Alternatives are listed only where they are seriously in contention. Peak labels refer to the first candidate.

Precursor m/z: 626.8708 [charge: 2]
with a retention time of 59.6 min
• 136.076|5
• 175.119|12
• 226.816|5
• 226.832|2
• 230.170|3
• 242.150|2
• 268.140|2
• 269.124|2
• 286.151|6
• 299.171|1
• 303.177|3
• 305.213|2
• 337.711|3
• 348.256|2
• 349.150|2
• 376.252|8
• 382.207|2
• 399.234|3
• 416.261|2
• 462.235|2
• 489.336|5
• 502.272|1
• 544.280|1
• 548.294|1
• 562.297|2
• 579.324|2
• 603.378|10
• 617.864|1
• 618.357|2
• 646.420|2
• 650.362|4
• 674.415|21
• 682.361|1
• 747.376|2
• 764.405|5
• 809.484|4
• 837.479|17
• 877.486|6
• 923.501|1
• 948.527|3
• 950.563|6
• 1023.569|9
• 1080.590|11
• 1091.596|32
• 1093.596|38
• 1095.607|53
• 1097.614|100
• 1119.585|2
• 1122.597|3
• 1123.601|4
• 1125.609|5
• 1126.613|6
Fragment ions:
m/z 175.12: y1 +R
m/z 303.18: y2 +Q
m/z 416.26: y3 +L
m/z 579.32: y4 +Y
m/z 650.36: y5 +A
m/z 764.41: y6 +N
m/z 877.49: y7 +L
m/z 376.25: b1 +(+304.21)-A
m/z 489.34: b2 +L
m/z 603.38: b3 +N
m/z 674.42: b4 +A
m/z 837.48: b5 +Y
m/z 950.56: b6 +L
m/z 286.15: y2-NH3
m/z 399.23: y3-NH3
m/z 562.30: y4-NH3
m/z 747.38: y6-NH3
m/z 348.26: a1
m/z 646.42: a4
m/z 809.48: a5
m/z 617.86: parent-H2O 2+
m/z 618.36: parent-NH3 2+
m/z 299.17: internal LNA
m/z 349.15: internal NAY
m/z 462.24: internal LNAY
m/z 136.08: immonium Y
m/z 305.21: tag ion
Suggested sequence: (+304.21)-ALNAYLQR (confident)
Modifications: a TMTpro tag on the N-terminus
Elemental formula: C50[13C]7H94N14[15N]2O15
Calculated mass: 1251.7260 Da
Explained intensity: 32%
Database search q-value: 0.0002
Measured neutral mass: 1251.727 Da

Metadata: Cleaved with trypsin. Which instrument? Orbitrap Fusion Lumos.